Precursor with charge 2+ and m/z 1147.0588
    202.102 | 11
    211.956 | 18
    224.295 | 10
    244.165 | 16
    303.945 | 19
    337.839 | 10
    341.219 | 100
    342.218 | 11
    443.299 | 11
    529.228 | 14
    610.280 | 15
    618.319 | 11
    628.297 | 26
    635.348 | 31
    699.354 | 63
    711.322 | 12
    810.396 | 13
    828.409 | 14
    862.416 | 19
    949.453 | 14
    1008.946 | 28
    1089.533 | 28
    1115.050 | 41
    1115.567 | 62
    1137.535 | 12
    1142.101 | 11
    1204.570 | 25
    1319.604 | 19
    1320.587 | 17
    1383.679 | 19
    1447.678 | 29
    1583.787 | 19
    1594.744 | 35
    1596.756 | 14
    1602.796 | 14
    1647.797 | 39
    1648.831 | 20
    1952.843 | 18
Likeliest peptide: TEGGTTVTVKDDQVYPM[Oxidation]NPPK
Confidence: highly likely, 90%
Mods: oxidation on M17 | Elemental formula: C98H157N25O36S | Precursor mass error: +3.8 ppm | Share of listed intensity explained: 56% | Bonds covered: 9 of 20 | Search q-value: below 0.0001 | Taxon: Mus musculus | Measured neutral mass: 2292.103 Da | Residues whose order the peaks leave open: T1-V7, T8-V9, Q13-V14, P16-N18, P20-K21
Fragment annotation:
m/z 341.22: y(3)
m/z 699.35: y(6)
m/z 1115.05: parent-CH4SO²⁺
m/z 1647.80: y(14)
m/z 1594.74: b(15)
m/z 635.35: y(6)-CH4SO
m/z 1447.68: y(12)
m/z 1089.53: b(11)
m/z 628.30: b(7)-H2O
m/z 1204.57: b(12)
m/z 862.42: y(7)
m/z 1319.60: y(11)
m/z 244.17: y(2)
m/z 529.23: b(6)-H2O
m/z 828.41: b(9)-H2O

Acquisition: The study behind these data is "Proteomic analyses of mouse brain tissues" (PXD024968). In terms of species, the sample is from Mus musculus. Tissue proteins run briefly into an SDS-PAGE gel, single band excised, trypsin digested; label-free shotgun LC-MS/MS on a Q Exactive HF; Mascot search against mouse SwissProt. Cleaved with trypsin. Instrument: Q Exactive HF (fragmentation by HCD).